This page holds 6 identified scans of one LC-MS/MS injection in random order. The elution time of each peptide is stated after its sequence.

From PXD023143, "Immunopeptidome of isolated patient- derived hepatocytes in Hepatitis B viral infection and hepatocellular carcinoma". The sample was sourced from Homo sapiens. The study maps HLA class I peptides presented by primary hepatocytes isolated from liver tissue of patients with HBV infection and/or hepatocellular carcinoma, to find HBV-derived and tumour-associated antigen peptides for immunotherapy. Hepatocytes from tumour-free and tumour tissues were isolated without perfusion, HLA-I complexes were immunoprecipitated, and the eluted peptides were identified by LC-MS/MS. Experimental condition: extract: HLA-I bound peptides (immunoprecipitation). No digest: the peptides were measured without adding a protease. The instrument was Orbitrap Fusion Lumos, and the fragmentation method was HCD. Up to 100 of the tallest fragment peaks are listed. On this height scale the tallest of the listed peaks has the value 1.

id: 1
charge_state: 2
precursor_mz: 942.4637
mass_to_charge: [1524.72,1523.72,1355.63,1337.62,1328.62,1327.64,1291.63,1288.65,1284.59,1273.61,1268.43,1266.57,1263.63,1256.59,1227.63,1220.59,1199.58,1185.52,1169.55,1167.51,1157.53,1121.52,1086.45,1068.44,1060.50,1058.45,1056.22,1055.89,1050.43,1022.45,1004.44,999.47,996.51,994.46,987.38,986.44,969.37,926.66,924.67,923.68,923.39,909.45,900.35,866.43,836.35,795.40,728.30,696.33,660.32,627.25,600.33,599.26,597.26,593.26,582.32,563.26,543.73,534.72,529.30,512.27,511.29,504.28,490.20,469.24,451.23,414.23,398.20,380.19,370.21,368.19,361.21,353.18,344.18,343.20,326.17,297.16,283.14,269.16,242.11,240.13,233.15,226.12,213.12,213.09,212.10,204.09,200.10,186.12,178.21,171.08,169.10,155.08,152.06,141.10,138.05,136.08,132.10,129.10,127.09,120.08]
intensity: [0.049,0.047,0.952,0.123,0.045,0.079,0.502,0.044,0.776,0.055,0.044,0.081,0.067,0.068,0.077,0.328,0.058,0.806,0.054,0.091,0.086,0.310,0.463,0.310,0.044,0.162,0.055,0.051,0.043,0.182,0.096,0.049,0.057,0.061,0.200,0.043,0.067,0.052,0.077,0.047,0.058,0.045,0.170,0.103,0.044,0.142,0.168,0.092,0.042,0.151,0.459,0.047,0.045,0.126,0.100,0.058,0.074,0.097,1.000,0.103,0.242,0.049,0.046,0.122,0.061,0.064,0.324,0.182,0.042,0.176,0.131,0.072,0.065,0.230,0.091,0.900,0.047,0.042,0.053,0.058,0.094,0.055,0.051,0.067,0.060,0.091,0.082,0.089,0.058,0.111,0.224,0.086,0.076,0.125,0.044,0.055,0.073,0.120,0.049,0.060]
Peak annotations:
y1+ 132.10
y2+ 233.15
y3+ 361.21
y5+ 529.30
y6+ 600.33
b5+ 490.20
b6+ 627.25
b7+ 728.30
b9+ 900.35
b10+ 987.38
b11+ 1086.45
b11++ 543.73
b12+ 1185.52
b12++ 593.26
b13+ 1284.59
b14+ 1355.63
b16+ 1523.72
y3-H2O+ 343.20
y3-NH3+ 344.18
y4-H2O+ 414.23
y5-H2O+ 511.29
y5-NH3+ 512.27
y6-H2O+ 582.32
b6-CH4SO+ 563.26
b9-CH4SO+ 836.35
b10-CH4SO+ 923.39
b10-H2O+ 969.37
b11-CH4SO+ 1022.45
b11-H2O+ 1068.44
b11-H2O++ 534.72
b12-CH4SO+ 1121.52
b12-H2O+ 1167.51
b13-CH4SO+ 1220.59
b13-H2O+ 1266.57
b14-CH4SO+ 1291.63
b14-H2O+ 1337.62
a6+ 599.26
a11+ 1058.45
a12+ 1157.53
a13+ 1256.59
a14+ 1327.64
internal AP-CO 141.10
internal AP 169.10
internal AQ 200.10
internal APA 240.13
internal PAQ 297.16
internal APAQ 368.19
internal PAQT 398.20
b16+ M+1 1524.72
Candidate: DAM(ox)GVHTGDSVVVAPAQTL
Confidence: 99%
Could also be: none
Elution time: 65.8 minutes

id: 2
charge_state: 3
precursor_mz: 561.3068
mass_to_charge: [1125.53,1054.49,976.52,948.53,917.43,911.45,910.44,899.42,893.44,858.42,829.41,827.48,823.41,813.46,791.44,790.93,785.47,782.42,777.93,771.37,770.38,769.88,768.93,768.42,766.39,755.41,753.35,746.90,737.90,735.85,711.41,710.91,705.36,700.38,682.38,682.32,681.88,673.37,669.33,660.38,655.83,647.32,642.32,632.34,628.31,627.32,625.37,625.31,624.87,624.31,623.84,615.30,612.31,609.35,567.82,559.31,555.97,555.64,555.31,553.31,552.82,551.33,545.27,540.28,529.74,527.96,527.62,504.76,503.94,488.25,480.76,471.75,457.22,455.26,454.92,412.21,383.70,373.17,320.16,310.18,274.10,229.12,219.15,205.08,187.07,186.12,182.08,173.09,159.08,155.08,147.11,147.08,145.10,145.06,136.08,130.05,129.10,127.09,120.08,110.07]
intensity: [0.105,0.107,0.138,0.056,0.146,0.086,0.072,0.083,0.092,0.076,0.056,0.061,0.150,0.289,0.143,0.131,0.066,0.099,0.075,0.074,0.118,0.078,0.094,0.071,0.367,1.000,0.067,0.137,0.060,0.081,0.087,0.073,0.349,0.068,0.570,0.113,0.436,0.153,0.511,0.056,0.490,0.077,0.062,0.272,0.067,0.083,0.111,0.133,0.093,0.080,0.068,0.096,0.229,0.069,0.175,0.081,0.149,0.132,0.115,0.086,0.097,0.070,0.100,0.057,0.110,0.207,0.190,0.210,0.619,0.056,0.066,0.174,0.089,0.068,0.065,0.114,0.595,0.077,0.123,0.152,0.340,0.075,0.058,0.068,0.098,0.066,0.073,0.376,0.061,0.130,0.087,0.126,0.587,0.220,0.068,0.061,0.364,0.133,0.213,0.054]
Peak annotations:
y1+ 147.08
y9++ 567.82
y10++ 632.34
y11++ 681.88
y11+++ 454.92
y12++ 755.41
y12+++ 503.94
y13++ 790.93
y13+++ 527.62
b2+ 173.09
b3+ 320.16
b12++ 710.91
b13++ 768.42
y1-NH3+ 130.05
y3-NH3+ 373.17
y9-NH3++ 559.31
y10-NH3++ 623.84
y12-NH3++ 746.90
y13-NH3++ 782.42
b2-H2O+ 155.08
a2+ 145.10
precursor-H2O+++ 555.31
imm F 120.08
y11+++ M+1 455.26
y13+++ M+1 527.96
precursor-H2O+++ M+1 555.64
precursor-H2O+++ M+2 555.97
y11++ M+1 682.38
b12++ M+1 711.41
b13++ M+1 768.93
y13++ M+1 791.44
Candidate: TAFVEKRKANFKDQ
Confidence: 99%
Could also be: none
Elution time: 30.1 minutes

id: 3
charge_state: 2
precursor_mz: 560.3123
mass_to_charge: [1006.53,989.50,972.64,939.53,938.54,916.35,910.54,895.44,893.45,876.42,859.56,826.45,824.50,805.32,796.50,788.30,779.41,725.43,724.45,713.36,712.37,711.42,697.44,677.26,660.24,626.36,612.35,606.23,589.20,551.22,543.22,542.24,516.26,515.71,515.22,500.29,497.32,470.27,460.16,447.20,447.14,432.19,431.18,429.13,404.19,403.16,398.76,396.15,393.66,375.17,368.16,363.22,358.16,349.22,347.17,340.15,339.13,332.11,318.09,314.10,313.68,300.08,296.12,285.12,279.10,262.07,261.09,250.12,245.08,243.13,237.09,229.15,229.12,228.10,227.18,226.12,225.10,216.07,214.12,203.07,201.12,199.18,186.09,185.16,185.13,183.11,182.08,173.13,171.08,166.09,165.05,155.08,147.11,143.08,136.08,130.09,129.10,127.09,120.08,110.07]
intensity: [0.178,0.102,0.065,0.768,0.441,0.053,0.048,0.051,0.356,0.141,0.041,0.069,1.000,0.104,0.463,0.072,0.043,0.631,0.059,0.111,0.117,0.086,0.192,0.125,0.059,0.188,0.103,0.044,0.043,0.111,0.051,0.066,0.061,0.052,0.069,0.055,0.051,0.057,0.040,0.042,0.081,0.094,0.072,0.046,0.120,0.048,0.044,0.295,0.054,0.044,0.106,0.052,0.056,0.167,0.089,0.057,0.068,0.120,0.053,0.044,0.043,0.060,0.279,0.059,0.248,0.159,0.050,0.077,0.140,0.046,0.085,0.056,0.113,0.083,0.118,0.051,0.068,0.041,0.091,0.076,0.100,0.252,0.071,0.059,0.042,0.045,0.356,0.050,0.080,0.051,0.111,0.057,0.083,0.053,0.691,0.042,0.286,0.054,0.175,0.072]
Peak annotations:
y1+ 182.08
y2+ 296.12
y6+ 779.41
y7+ 893.45
y8+ 1006.53
b2+ 227.18
b4+ 497.32
b5+ 626.36
b5++ 313.68
b6+ 725.43
b6++ 363.22
b7+ 824.50
b8+ 938.54
y2-NH3+ 279.10
y7-NH3+ 876.42
y8-NH3+ 989.50
a2+ 199.18
a6+ 697.44
a7+ 796.50
a8+ 910.54
internal EV-CO 201.12
internal VN 214.12
internal EV 229.12
imm Y 136.08
Candidate: ILNREVVNY
Confidence: 99%
Could also be: none
Elution time: 53.0 minutes

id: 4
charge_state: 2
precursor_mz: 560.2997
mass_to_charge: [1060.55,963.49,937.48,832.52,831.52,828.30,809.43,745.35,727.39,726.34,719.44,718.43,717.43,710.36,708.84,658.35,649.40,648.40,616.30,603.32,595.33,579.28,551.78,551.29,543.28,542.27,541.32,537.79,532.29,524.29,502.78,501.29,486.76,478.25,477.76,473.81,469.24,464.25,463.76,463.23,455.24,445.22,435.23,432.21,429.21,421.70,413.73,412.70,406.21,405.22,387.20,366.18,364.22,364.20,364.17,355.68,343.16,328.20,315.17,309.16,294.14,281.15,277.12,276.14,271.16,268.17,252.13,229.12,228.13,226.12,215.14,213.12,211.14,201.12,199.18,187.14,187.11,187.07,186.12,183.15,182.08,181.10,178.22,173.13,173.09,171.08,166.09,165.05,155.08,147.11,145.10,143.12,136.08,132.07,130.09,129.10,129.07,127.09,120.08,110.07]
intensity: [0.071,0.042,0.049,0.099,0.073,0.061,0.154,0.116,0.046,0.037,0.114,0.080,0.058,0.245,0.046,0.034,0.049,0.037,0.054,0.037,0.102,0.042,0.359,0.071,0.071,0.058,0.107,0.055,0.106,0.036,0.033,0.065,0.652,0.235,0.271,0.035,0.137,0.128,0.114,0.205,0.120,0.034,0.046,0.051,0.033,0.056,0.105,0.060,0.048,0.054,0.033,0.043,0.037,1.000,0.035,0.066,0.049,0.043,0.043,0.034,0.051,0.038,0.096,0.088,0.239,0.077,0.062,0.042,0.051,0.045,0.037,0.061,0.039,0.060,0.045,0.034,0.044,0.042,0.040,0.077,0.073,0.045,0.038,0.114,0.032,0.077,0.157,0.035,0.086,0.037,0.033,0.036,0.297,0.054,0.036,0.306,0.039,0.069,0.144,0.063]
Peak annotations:
y1+ 166.09
y2+ 294.14
y5+ 579.28
y8+ 963.49
b4+ 541.32
b4++ 271.16
b6+ 727.39
b6++ 364.20
b7++ 413.73
b8++ 477.76
y2-H2O+ 276.14
y2-NH3+ 277.12
b4-NH3+ 524.29
b5-NH3+ 595.33
b6-NH3+ 710.36
b6-NH3++ 355.68
b7-NH3+ 809.43
b7-NH3++ 405.22
b8-NH3+ 937.48
b8-NH3++ 469.24
precursor-NH3++ 551.78
internal DVQ 343.16
imm F 120.08
Candidate: RLRDADVQF
Confidence: 99%
Could also be: none
Elution time: 48.0 minutes

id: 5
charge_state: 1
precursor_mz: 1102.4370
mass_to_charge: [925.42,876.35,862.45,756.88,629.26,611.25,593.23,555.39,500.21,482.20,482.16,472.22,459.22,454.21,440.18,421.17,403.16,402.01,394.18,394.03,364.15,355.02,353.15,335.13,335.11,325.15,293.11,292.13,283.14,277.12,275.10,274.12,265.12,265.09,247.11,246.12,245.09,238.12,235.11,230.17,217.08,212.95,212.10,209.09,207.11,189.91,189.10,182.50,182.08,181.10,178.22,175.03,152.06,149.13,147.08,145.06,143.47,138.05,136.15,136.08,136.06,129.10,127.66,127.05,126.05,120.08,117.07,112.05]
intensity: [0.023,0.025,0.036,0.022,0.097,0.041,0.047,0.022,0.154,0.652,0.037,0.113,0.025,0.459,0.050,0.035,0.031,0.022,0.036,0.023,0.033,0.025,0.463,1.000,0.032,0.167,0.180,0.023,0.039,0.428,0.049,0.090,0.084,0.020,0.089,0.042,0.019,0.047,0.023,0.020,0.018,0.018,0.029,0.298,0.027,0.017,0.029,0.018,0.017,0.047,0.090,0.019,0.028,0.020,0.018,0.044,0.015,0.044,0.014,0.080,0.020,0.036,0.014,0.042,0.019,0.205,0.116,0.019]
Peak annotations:
y1+ 182.08
b2+ 209.09
b4+ 353.15
b5+ 500.21
b6+ 629.26
y2-H2O+ 293.11
y7-H2O+ 876.35
b4-H2O+ 335.13
b5-H2O+ 482.20
b6-H2O+ 611.25
a2+ 181.10
a3+ 238.12
a4+ 325.15
a5+ 472.22
internal GS-CO 117.07
internal GS-H2O 127.05
internal GS 145.06
internal SF-CO 207.11
internal SF 235.11
internal GSF-H2O 274.12
internal FE 277.12
internal GSF 292.13
internal SFE 364.15
internal GSFE 421.17
internal FEY 440.18
imm F 120.08
imm Y 136.08
Candidate: (pyro)-QPGSFEYEY
Confidence: 99%
Could also be: none
Elution time: 81.7 minutes

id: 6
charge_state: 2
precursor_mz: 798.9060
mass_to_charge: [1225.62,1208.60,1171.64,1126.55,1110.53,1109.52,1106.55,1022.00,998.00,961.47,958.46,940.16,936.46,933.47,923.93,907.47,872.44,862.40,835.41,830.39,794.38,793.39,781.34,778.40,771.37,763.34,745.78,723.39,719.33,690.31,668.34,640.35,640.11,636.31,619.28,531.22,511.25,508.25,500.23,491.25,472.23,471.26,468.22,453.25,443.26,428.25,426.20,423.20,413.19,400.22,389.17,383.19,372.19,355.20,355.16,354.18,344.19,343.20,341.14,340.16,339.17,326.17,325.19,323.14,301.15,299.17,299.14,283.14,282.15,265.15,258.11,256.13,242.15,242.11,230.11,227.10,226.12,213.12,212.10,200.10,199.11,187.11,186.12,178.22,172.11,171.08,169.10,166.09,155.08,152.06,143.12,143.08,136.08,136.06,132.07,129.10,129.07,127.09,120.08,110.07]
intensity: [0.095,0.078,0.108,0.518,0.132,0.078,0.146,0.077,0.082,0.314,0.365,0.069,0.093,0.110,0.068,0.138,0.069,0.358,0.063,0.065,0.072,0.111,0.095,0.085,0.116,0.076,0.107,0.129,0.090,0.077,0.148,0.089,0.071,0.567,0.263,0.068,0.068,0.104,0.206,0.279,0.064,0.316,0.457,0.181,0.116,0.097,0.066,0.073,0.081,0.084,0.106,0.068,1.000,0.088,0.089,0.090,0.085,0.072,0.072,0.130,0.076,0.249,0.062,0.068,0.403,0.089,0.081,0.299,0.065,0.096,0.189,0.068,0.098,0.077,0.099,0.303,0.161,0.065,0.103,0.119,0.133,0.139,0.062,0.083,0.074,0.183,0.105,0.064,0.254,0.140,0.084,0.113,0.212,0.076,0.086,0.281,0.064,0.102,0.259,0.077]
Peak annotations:
y1+ 166.09
y2+ 265.15
y4+ 491.25
y8+ 958.46
y10+ 1126.55
y11+ 1225.62
b3+ 301.15
b4+ 372.19
b5+ 471.26
b11+ 1106.55
y10-NH3+ 1109.52
y11-NH3+ 1208.60
b2-H2O+ 155.08
b3-H2O+ 283.14
b4-H2O+ 354.18
b4-NH3+ 355.16
b5-H2O+ 453.25
b10-NH3+ 961.47
a4+ 344.19
a5+ 443.26
internal QAV 299.17
internal PEV 326.17
internal PNQ 340.16
internal TQAV 400.22
internal PNQQ 468.22
internal PAPNQ 508.25
internal PAPNQQ 636.31
imm F 120.08
Candidate: ATQAVPAPNQQPEVF
Confidence: 99%
Could also be: none
Elution time: 68.1 minutes